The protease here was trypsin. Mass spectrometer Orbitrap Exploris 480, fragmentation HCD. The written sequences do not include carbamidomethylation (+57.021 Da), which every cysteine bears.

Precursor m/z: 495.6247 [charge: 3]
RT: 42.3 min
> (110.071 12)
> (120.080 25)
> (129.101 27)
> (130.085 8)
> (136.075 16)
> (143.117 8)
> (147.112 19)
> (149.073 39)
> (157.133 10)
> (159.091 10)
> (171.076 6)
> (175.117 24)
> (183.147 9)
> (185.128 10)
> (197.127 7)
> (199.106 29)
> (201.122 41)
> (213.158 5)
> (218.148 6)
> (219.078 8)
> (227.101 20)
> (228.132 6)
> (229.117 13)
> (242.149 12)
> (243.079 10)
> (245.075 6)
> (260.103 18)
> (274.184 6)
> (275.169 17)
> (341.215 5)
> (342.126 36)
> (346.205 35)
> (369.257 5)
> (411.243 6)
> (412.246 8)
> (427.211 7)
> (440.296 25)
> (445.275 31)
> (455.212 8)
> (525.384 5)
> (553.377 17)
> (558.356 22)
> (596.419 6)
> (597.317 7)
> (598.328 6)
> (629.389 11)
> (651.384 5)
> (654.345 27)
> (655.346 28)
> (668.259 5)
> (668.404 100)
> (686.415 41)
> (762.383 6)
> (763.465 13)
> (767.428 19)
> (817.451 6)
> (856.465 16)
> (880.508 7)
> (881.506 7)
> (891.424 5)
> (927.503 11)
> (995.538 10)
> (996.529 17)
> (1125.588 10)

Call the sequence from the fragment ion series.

The precursor ion at m/z 495.6247 carries charge 3+, so its neutral mass is 1483.852 Da.

With water plus a proton (19.018) as the starting point, the y ladder from the C-terminus reads:
y1 147.112: +128.094 = K
y2 218.148: +71.036 = A
y3 275.169: +57.021 = G
y4 346.205: +71.036 = A
y5 445.275: +99.070 = V
y6 558.356: +113.081 = L/I
y7 629.389: +71.033 = A
y8 686.415: +57.026 = G
y9 817.451: +131.036 = M
Final y -> MH+: 667.41 = a gap that this step does not resolve

Starting from a proton (1.007), the b series reads from the N-terminus:
b? 369.257: +368.250 = a gap that this step does not resolve
b? 440.296: +71.039 = A
b? 553.377: +113.081 = L/I
b? 668.404: +115.027 = D
b? 856.465: +188.061 = a gap that could be G + M, or S + T
b? 927.503: +71.038 = A

The steps fix [368.250]ALDMGALVAGAK, where a mass stands for residues that they leave open. Each L may be isoleucine.

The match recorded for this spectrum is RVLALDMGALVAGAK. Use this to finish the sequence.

- RVL: calculated 368.254, observed 368.250
Calculated mass 1483.854 Da; observed 1483.852 Da.

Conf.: near certain, 99%
Marked peaks: b(2)-NH3++ at 120.08; y(1)-H2O at 129.10; y(1)-NH3 at 130.09; y(1) at 147.11; int LA-CO at 157.13; int LA at 185.13; y(2)-NH3 at 201.12; int VL at 213.16; y(2) at 218.15; int VAG at 228.13; int LD at 229.12; int GAL at 242.15; y(3) at 275.17; int GALV at 341.22; y(4) at 346.21; b(3) at 369.26; b(4) at 440.30; y(5) at 445.28; a(5) at 525.38; b(5) at 553.38; y(6) at 558.36; y(7) at 629.39; b(6)-NH3 at 651.38; b(6) at 668.40; y(8) at 686.42; y(9) at 817.45; b(8) at 856.47; b(9) at 927.50
Probable second peptide in the scan: MQPEDILGWHVR, 3+, precursor 494.25. Ions: y(1) at 175.12; b(2) at 260.10; y(2) at 274.18; y(3) at 411.24; y(4) at 597.32; y(5) at 654.35; y(6) at 767.43; y(7) at 880.51; y(8) at 995.54